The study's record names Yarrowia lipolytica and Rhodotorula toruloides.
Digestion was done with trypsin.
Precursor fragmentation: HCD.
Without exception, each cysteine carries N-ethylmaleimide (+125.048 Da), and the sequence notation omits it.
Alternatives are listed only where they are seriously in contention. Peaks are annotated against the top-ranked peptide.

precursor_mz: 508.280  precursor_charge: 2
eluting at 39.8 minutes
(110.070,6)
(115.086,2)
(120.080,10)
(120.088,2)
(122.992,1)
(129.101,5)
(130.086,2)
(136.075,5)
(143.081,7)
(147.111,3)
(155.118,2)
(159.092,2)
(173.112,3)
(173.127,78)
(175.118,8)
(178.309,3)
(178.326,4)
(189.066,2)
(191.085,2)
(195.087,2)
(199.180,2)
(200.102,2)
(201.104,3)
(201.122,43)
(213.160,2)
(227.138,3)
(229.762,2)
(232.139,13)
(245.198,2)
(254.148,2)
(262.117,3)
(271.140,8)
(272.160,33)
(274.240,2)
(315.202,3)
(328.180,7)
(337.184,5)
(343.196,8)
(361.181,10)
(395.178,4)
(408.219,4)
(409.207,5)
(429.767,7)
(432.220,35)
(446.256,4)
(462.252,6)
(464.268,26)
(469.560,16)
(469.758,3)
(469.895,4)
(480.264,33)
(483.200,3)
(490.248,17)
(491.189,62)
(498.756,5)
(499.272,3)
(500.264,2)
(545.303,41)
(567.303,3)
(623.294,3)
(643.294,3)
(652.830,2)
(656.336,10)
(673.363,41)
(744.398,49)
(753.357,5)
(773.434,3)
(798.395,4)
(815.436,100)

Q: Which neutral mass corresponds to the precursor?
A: 1014.545 Da, obtained as 2 × (m/z − 1.00728).

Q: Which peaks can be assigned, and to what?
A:
ion	m/z
internal-AA-CO	115.086
internal-AA	143.081
a(2)	173.127
y(1)	175.118
internal-AQ	200.102
b(2)	201.122
y(2)	232.139
b(3)-H2O	254.148
internal-AAQ	271.140
b(3)	272.160
a(4)	315.202
y(6)-H2O++	328.180
y(6)++	337.184
b(4)	343.196
y(3)	361.181
y(8)++	408.219
y(4)	432.220
precursor-H2O++	499.272
y(5)	545.303
y(6)-NH3	656.336
y(6)	673.363
y(7)	744.398
y(8)	815.436

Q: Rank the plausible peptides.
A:
* SLAAQLAEGR	99%

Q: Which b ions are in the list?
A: b2, b3 and b4.

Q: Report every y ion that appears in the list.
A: y1, y2, y3, y4, y5, y6, y7 and y8.

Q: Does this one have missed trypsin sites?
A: Count: 0.

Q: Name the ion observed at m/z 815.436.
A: What appears at m/z 815.436 is y(8), namely the last 8 residues (AAQLAEGR), charge 1+.